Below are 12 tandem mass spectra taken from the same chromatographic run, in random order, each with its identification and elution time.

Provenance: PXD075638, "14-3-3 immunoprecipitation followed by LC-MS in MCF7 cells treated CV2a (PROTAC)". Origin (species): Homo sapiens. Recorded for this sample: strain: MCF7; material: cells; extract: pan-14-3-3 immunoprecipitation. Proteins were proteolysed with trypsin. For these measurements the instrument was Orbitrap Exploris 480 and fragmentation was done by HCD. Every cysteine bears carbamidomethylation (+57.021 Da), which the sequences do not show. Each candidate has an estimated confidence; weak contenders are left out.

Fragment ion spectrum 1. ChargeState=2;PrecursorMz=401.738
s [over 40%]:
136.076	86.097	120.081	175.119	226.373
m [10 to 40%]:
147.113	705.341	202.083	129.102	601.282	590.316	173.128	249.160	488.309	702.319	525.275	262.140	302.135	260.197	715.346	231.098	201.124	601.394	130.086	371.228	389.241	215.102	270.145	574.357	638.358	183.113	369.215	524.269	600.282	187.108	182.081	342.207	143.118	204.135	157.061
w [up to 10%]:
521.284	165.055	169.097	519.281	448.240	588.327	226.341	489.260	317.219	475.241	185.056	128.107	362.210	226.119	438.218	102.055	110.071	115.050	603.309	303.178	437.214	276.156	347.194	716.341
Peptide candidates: {"SNIVELK": "very strong"}
Peak assignments: 86.097 imm L/I | 147.113 y_1 | 202.083 b_2 | 129.102 y_1-H2O | 488.309 y_4 | 260.197 y_2 | 601.394 y_5 | 130.086 y_1-NH3 | 371.228 y_3-H2O | 389.241 y_3 | 638.358 b_6-H2O | 185.056 b_2-NH3 | 102.055 imm E
RT: 26.0 min

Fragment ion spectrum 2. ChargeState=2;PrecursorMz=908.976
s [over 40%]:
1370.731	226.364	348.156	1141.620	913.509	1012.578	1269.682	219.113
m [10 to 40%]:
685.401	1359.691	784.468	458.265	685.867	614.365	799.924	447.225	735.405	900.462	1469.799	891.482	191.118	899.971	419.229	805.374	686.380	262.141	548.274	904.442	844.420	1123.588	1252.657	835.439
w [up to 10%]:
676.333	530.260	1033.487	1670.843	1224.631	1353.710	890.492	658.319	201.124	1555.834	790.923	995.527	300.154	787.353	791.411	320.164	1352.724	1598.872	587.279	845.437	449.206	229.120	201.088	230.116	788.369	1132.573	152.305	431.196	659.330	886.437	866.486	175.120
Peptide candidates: {"FAEVTQEVEVARPVDK": "very strong"}
Peak assignments: 1370.731 y_12 | 348.156 b_3 | 1141.620 y_10 | 913.509 y_8 | 1012.578 y_9 | 1269.682 y_11 | 219.113 b_2 | 685.401 y_6 | 1359.691 b_12 | 784.468 y_7 | 458.265 y_4 | 685.867 y_12++ | 614.365 y_5 | 799.924 y_14++ | 447.225 b_4 | 735.405 y_13++ | 900.462 parent-NH3++ | 1469.799 y_13 | 191.118 a_2 | 899.971 parent-H2O++ | 419.229 a_4 | 805.374 b_7 | 262.141 y_2 | 548.274 b_5 | 904.442 b_8 | 1252.657 y_11-NH3 | 835.439 y_15++ | 676.333 b_6 | 530.260 b_5-H2O | 1033.487 b_9 | 1670.843 b_15 | 1353.710 y_12-NH3 | 658.319 b_6-H2O | 201.124 internal-VT | 790.923 y_14-H2O++ | 300.154 internal-AEV | 791.411 y_14-NH3++ | 320.164 a_3 | 1352.724 y_12-H2O | 229.120 internal-EV | 201.088 internal-AE | 230.116 internal-TQ | 886.437 b_8-H2O
RT: 38.1 min

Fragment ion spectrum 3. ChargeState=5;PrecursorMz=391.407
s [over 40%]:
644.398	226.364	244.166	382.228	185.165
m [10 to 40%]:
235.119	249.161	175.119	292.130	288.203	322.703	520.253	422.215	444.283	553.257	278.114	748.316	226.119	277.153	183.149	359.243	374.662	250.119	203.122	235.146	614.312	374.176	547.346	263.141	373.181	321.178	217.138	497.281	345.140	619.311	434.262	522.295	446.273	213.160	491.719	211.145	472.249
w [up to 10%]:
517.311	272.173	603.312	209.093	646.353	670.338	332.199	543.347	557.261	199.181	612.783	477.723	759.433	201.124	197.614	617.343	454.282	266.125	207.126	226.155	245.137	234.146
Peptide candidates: {"LVPNHHFDPHLEASALR": "very strong"}
Peak assignments: 185.165 a_2 | 175.119 y_1 | 288.203 y_2 | 359.243 y_3 | 497.281 y_9++ | 446.273 y_4 | 213.160 b_2 | 517.311 y_5 | 646.353 y_6 | 759.433 y_7
RT: 31.4 min

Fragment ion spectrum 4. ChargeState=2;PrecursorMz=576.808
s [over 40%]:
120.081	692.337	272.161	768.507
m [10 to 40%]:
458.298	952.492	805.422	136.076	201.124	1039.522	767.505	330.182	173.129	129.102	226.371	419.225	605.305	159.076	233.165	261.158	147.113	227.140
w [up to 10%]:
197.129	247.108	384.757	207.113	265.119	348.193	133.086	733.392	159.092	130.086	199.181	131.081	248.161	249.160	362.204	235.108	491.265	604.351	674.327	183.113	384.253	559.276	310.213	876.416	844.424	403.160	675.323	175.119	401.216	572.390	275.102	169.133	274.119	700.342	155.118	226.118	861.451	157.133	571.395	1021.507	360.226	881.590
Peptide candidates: {"LSFLSWGTNK": "very strong"}
Peak assignments: 120.081 imm F | 692.337 y_6 | 952.492 y_8 | 805.422 y_7 | 201.124 b_2 | 1039.522 y_9 | 330.182 b_3-H2O | 173.129 a_2 | 129.102 y_1-H2O | 419.225 y_4 | 605.305 y_5 | 159.076 internal-GT | 261.158 y_2 | 147.113 y_1 | 207.113 internal-SF-CO | 348.193 b_3 | 159.092 imm W | 130.086 y_1-NH3 | 131.081 internal-GT-CO | 362.204 y_3 | 235.108 internal-SF | 674.327 y_6-H2O | 183.113 b_2-H2O | 401.216 y_4-H2O | 274.119 internal-SW | 1021.507 y_9-H2O
RT: 64.2 min

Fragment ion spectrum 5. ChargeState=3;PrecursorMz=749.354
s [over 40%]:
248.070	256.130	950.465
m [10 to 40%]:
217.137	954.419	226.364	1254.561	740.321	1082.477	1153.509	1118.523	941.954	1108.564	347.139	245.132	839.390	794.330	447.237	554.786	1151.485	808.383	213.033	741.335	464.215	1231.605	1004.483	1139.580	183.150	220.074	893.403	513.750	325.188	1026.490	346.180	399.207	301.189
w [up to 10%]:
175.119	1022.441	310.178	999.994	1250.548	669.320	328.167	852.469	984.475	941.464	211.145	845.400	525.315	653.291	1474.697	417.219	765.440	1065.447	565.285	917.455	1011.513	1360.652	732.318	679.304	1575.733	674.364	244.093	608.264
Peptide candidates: {"SCVPLNTNELNSNENIHYK": "very strong"}
Peak assignments: 248.070 b_2 | 950.465 y_16++ | 1118.523 y_9 | 941.954 y_16-NH3++ | 347.139 b_3 | 447.237 y_3 | 1231.605 y_10 | 1004.483 y_8 | 220.074 a_2 | 325.188 internal-PLN | 310.178 y_2 | 999.994 y_17++ | 669.320 internal-PLNTNE | 941.464 y_16-H2O++ | 845.400 y_14++ | 1474.697 y_12 | 917.455 y_7 | 1360.652 y_11 | 1575.733 y_13 | 674.364 y_5
Probably mixed in: MLTAQDVSYDEAR [z=2] - 175.119 y_1 | 245.132 b_2 | 346.180 b_3 | 417.219 b_4 | 653.291 y_5 | 740.321 y_6 | 839.390 y_7 | 954.419 y_8 | 1082.477 y_9 | 1153.509 y_10 | 1254.561 y_11
RT: 38.9 min

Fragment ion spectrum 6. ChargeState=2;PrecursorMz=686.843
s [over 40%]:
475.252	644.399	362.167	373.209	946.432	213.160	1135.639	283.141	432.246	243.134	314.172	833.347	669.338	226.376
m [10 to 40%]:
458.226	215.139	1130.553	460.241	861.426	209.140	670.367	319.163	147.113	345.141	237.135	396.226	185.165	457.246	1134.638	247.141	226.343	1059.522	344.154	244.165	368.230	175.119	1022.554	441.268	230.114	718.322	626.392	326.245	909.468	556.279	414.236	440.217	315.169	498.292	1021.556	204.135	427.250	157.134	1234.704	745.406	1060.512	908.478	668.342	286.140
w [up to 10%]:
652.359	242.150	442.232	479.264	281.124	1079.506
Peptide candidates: {"LEALLDECANPK": "very strong"}
Peak assignments: 946.432 y_8 | 283.141 internal-ANP | 243.134 b_2 | 314.172 b_3 | 833.347 y_7 | 215.139 a_2 | 1130.553 y_10 | 147.113 y_1 | 1059.522 y_9 | 244.165 y_2 | 718.322 y_6
RT: 40.6 min

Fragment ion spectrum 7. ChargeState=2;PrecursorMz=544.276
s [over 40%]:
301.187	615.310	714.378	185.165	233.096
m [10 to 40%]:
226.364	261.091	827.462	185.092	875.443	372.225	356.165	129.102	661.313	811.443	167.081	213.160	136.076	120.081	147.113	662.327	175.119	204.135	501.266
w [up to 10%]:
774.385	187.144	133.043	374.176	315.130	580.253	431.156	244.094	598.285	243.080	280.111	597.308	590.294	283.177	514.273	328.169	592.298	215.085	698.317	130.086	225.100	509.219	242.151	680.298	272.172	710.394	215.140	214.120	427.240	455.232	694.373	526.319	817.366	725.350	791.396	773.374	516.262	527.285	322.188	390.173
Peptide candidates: {"EMLVNEAPGK": "very strong"}
Peak assignments: 301.187 y_3 | 615.310 y_6 | 714.378 y_7 | 185.165 internal-LV-CO | 233.096 a_2 | 261.091 b_2 | 827.462 y_8 | 372.225 y_4 | 356.165 b_3-H2O | 129.102 y_1-H2O | 213.160 internal-LV | 147.113 y_1 | 204.135 y_2 | 501.266 y_5 | 374.176 b_3 | 315.130 internal-NEA | 244.094 internal-NE | 598.285 y_6-NH3 | 243.080 b_2-H2O | 283.177 y_3-H2O | 698.317 b_6-H2O | 130.086 y_1-NH3 | 214.120 internal-VN | 455.232 b_4-H2O
RT: 27.7 min

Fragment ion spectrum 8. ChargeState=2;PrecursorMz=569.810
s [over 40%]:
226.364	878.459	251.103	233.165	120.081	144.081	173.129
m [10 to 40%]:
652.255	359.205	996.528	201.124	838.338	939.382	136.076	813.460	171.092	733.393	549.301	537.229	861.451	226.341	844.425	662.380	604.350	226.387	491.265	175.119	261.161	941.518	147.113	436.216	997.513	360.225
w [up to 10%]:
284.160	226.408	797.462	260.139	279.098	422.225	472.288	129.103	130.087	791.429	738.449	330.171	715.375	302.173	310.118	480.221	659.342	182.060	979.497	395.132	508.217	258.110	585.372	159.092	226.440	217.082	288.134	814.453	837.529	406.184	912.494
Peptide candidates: {"FISEIISSSR": "very strong"}
Peak assignments: 878.459 y_8 | 233.165 a_2 | 120.081 imm F | 549.301 y_5 | 662.380 y_6 | 175.119 y_1 | 261.161 b_2 | 436.216 y_4 | 791.429 y_7
Probably mixed in: DYQELMNVK [z=2] - 147.113 y_1 | 279.098 b_2 | 360.225 y_3 | 491.265 y_4 | 604.350 y_5 | 733.393 y_6 | 861.451 y_7
RT: 47.1 min

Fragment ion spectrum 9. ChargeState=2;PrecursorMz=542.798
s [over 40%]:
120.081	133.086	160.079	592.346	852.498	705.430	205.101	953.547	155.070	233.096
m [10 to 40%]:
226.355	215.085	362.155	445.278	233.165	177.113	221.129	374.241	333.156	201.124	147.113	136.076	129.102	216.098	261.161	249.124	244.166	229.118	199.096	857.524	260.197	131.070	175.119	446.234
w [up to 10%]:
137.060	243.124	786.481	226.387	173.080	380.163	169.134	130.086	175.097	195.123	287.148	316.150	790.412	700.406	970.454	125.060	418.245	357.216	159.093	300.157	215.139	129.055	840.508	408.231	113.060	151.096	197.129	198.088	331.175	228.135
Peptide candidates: {"MTFLFANLK": "very strong"}
Peak assignments: 120.081 imm F | 592.346 y_5 | 852.498 y_7 | 705.430 y_6 | 205.101 a_2 | 953.547 y_8 | 233.096 b_2 | 215.085 b_2-H2O | 362.155 b_3-H2O | 445.278 y_4 | 233.165 internal-FL-CO | 221.129 internal-TF-CO | 374.241 y_3 | 333.156 internal-FAN | 147.113 y_1 | 129.102 y_1-H2O | 261.161 internal-FL | 249.124 internal-TF | 260.197 y_2 | 380.163 b_3 | 130.086 y_1-NH3 | 357.216 y_3-NH3 | 408.231 internal-FLF | 228.135 internal-NL
RT: 69.1 min

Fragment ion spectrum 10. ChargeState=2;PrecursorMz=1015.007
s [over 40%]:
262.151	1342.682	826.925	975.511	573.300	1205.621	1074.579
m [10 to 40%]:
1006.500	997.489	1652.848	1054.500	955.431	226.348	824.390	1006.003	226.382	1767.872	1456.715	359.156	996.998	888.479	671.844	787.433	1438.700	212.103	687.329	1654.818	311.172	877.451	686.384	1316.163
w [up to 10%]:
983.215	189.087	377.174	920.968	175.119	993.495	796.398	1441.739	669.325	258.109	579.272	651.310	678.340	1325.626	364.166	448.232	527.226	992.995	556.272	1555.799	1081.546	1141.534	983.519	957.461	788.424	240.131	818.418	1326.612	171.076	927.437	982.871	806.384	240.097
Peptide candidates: {"STSTPNVHMVSTTLPVDSR": "very strong"}
Peak assignments: 262.151 y_2 | 1342.682 y_12 | 826.925 b_16++ | 975.511 y_9 | 573.300 y_5 | 1205.621 y_11 | 1074.579 y_10 | 1006.500 parent-NH3++ | 1652.848 b_16 | 1054.500 b_10 | 955.431 b_9 | 824.390 b_8 | 1006.003 parent-H2O++ | 1767.872 b_17 | 1456.715 b_14 | 359.156 b_4-H2O | 888.479 y_8 | 671.844 y_12++ | 787.433 y_7 | 1438.700 b_14-H2O | 212.103 internal-PN | 687.329 b_7 | 311.172 internal-PNV | 877.451 y_16++ | 686.384 y_6 | 189.087 b_2 | 377.174 y_3 | 920.968 y_17++ | 175.119 y_1 | 796.398 a_8 | 1441.739 y_13 | 669.325 b_7-H2O | 258.109 b_3-H2O | 579.272 internal-PNVHM | 678.340 internal-PNVHMV | 1325.626 b_13-H2O | 448.232 internal-PNVH | 556.272 y_5-NH3 | 1555.799 y_14 | 1141.534 b_11 | 1326.612 b_13-NH3 | 171.076 b_2-H2O | 927.437 a_9 | 806.384 b_8-H2O
RT: 40.8 min

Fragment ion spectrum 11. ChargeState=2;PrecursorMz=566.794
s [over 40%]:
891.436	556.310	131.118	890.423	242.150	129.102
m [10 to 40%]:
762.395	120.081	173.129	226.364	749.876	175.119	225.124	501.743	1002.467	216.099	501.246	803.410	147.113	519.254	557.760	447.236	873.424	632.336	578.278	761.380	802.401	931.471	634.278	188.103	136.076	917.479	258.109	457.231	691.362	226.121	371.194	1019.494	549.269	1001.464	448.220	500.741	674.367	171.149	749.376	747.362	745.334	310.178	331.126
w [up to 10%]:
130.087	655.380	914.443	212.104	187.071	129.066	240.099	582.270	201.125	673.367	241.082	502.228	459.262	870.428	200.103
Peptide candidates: {"LQEALMHYK": "very strong"}
Peak assignments: 891.436 y_7 | 242.150 b_2 | 129.102 y_1-H2O | 762.395 y_6 | 225.124 b_2-NH3 | 501.743 y_8-NH3++ | 1002.467 y_8-NH3 | 501.246 y_8-H2O++ | 147.113 y_1 | 447.236 y_3 | 873.424 y_7-H2O | 578.278 y_4 | 136.076 imm Y | 691.362 y_5 | 371.194 b_3 | 1019.494 y_8 | 310.178 y_2 | 130.087 y_1-NH3
RT: 24.7 min

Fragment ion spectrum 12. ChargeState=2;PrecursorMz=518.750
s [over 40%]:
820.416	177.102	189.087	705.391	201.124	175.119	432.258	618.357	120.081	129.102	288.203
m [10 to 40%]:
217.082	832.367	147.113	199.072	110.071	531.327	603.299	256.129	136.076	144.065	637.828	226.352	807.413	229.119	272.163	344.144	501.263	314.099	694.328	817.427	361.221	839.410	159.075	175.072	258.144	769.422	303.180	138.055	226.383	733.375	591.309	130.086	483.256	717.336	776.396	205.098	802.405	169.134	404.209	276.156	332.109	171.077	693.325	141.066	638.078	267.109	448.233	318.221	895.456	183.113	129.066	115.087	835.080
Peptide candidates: {"DTDSSVASVR": "very strong"}
Peak assignments: 820.416 y_8 | 189.087 a_2 | 705.391 y_7 | 175.119 y_1 | 432.258 y_4 | 618.357 y_6 | 217.082 b_2 | 199.072 b_2-H2O | 531.327 y_5 | 314.099 b_3-H2O | 361.221 y_3 | 258.144 internal-SVA | 802.405 y_8-H2O | 332.109 b_3
RT: 18.1 min